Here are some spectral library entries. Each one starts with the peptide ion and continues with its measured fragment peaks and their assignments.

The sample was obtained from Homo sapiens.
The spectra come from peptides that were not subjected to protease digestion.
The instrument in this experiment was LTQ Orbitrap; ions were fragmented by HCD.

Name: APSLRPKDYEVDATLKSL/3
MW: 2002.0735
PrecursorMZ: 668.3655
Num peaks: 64
110.0710 9
120.0803 22
126.0545 10
129.1018 100
136.0751 22 Y immonium
138.0545 8
141.1016 20 a2
169.0965 14 b2
173.1275 11
201.1226 15 y2-H2O
204.0855 7
219.1329 28 y2
242.1852 13 int. LK
347.2271 24 y3
355.0685 9
359.0266 23
360.0273 23
383.1913 8
429.0879 7
430.0874 14
514.6946 13
525.3118 18 b5
543.7803 19
561.3585 8 y5
579.2983 22 b10++
593.3151 9
595.3172 7
600.9824 7
614.8359 9
618.6573 7
624.6651 13
628.8330 14 b11++
632.3951 10 y6
644.6835 20 y17+++
650.3051 26
653.2790 7
662.3627 9 p-H2O+++
686.3456 21 b12++
715.3954 12
721.8649 14 b13++
727.8669 7
728.3664 8
731.4539 21
736.8677 9
747.4222 24 y7
750.4553 7 b7
763.3828 22 b14-H2O++
772.3879 23 b14++
784.4067 9
793.4113 11
819.9286 11 b15-H2O++
828.9311 17 b15++
846.4933 13 y8
850.5268 6
865.4857 9 b8
878.5225 26
893.4769 8
917.9949 19 y16++
949.5917 9
966.5269 7 y17++
977.5950 9
989.5026 9
1028.3845 27
1157.5945 10 b10
Posterior probability: 0.99

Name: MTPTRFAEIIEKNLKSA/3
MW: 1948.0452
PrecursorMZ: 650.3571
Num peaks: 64
120.0804 16 F immonium
129.1018 45
133.0854 45
136.0752 12
159.0757 9 y2-H2O
160.0785 70
167.0547 10
175.0954 9
177.0862 36 y2
177.1114 19
187.0702 9
205.0996 67 a2
225.0415 10
233.0943 41 b2
239.0937 31
240.1331 9
272.0334 8
276.0271 22
299.0604 15
305.1800 17 y3
316.0580 26
317.0654 11
351.6799 9
355.0684 44
359.0269 87
386.0644 24
408.2229 9
418.9927 10
429.0868 51
444.1068 16
464.0762 13
465.0809 16
505.1092 9
532.3073 10 y5
548.1295 9
572.9906 28 y15+++
573.3254 37 y15+++ isotope
605.3342 10
613.3666 10
660.4002 14 y6
702.3548 22 int. PTRFAE
706.8979 16
757.3872 14 b13-H2O++
766.3950 8 b13++
766.8969 11 b13++ isotope
770.9431 33
771.4442 36
789.4425 22 y7
796.4553 9
814.4619 14
815.4412 22
822.9429 9 b14++
823.4467 9 b14++ isotope
849.9794 12 y15-H2O++
850.4712 15 y15-NH3++
858.9822 100 y15++
887.4852 11
902.5276 15 y8
909.5068 16 y16++
928.5208 9
934.4413 39 b8
1047.5259 26 b9
1057.5625 12
1160.6121 9 b10
Posterior probability: 0.99

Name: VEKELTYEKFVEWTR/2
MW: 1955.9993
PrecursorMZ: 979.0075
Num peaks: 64
110.0707 8
120.0803 7 F immonium
129.1019 80
133.0643 21
136.0750 10 Y immonium
138.0542 15
155.0807 5
159.0909 6 W immonium
175.1180 12 y1
178.2435 8
189.0858 6
201.1223 12 a2
204.0857 8
229.1169 12 b2
240.1332 27 int. EK-H2O
258.1438 13 int. EK
286.1370 6
326.1689 5
357.2114 10 b3
369.1749 6 int. EKE-H2O
371.2258 5 int. KEL
387.1871 6 int. EKE
415.1816 6
462.2433 22 y3
468.2423 20 b4-H2O
472.2739 5 int. KELT
486.2535 44 b4
488.1964 7
571.3431 8 a5
591.2867 14 y4
599.3391 10 b5
690.3535 13 y5
700.3892 6 b6
723.8013 6
736.3825 6 y11++
763.7197 5
797.1319 5
800.9008 16 y12++
837.4232 45 y6
844.4567 5
848.0809 5
852.0375 6
856.4434 5
864.9476 38 y13++
920.4601 6 y14-H2O++
929.0427 6
929.4692 11 y14++
950.5995 19
957.4782 6
965.5175 38 y7
969.9941 12 p-H2O++
1094.5581 50 y8
1257.6216 81 y9
1267.6455 8 b10
1278.8169 5
1333.5631 6
1340.6475 8 y10-H2O
1358.6680 100 y10
1468.7964 7
1471.7502 60 y11
1495.7715 7 b12
1582.7700 6 y12-H2O
1600.7950 35 y12
1728.8928 8 y13
Posterior probability: 0.99